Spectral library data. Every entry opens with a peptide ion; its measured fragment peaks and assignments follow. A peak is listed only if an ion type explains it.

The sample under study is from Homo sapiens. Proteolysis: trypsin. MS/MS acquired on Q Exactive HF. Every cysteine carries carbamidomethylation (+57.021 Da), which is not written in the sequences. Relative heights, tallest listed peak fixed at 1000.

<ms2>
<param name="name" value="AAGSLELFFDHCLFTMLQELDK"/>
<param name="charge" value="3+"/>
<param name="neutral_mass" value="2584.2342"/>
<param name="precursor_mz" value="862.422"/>
<mzs>147.113 200.104 216.099 262.140 269.127 287.137 375.225 504.265 615.307 632.326 745.410 876.451 1124.553 1237.649</mzs>
<intensities>288 292 366 497 698 300 550 386 285 433 516 398 1000 317</intensities>
<annotation>"y1" "b3" "internal AGS" "y2" "b4-H2O" "b4" "y3" "y4" "y5-NH3" "y5" "y6" "y7" "y9" "y10"</annotation>
</ms2>
Chance of being right: 0.99